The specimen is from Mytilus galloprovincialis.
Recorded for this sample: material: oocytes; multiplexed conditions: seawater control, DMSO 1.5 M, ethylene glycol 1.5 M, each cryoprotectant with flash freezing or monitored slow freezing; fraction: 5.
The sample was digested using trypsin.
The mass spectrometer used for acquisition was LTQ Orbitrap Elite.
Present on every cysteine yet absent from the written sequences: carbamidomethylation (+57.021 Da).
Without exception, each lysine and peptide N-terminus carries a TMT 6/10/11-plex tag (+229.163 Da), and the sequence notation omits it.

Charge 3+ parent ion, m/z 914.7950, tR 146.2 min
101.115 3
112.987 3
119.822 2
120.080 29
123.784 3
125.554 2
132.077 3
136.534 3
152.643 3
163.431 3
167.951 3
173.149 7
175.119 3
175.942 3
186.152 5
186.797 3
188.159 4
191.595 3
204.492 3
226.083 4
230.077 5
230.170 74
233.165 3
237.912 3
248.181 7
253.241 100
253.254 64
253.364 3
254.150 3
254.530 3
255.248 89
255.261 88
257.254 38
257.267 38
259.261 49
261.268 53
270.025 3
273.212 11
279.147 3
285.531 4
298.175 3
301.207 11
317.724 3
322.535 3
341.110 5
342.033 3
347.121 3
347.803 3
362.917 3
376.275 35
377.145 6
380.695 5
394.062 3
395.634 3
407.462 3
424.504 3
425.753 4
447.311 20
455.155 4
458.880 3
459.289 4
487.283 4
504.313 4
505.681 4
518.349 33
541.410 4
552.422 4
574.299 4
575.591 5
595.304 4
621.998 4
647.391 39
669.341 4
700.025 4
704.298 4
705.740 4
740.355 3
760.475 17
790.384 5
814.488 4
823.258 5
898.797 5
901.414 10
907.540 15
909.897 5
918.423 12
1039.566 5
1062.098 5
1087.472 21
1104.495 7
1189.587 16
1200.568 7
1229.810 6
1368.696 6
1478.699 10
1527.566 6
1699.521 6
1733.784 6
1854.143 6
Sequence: AWCRDEGIFNQNDFLEAAK - 0.99
Molecular formula: C116[13C]8H186N30[15N]2O36S
Cleavages seen: 9 of 18
Taxon: Mytilus galloprovincialis
Order not fixed by the main ion series: C3-N10, Q11-D13
Annotation:
imm F	120.080
whole tag	230.170
a1	273.212
b1	301.207
y1	376.275
internal NDF	377.145
y2	447.311
a2	459.289
b2	487.283
y3	518.349
y4	647.391
y5	760.475
b5-NH3	901.414
y6	907.540
b13-NH3 2+	909.897
b13 2+	918.423
b7-NH3	1087.472
b8-NH3	1200.568
b10	1478.699